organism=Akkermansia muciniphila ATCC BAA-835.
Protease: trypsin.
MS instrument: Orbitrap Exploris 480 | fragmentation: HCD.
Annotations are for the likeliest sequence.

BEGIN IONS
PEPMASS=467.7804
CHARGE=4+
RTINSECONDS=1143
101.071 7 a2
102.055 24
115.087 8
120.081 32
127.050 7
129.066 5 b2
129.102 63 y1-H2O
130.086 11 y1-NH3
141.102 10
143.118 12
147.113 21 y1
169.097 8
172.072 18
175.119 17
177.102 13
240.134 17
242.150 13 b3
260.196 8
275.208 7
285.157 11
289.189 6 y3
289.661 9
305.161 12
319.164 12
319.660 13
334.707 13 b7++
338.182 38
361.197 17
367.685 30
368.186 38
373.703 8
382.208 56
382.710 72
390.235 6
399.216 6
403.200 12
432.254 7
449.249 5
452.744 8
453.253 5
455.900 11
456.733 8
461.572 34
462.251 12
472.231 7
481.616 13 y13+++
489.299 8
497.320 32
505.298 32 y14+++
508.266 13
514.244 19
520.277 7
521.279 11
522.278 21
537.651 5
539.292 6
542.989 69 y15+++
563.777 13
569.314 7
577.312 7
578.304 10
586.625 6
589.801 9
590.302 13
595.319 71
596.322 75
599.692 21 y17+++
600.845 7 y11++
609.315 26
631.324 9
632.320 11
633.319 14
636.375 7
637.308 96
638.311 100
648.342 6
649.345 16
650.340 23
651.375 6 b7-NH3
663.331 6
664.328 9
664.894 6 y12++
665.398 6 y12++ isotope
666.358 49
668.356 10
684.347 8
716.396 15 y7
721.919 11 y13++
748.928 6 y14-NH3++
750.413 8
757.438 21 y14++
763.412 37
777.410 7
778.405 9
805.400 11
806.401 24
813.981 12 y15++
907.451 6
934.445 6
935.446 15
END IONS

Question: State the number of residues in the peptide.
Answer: It contains 18 residues.

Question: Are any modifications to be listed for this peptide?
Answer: No, nothing to report.

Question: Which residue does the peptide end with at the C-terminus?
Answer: Lysine, i.e. K.

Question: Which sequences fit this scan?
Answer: AGILANKDKIKAQIDAAK [99%]
Likely also present: GFRFEPAEKYR [z=3] - y1 175.119, y2 338.182, b3 361.197, b4 508.266, y4 595.319, b5 637.308, y5 666.358, y6 763.412, b7 805.400, b8 934.445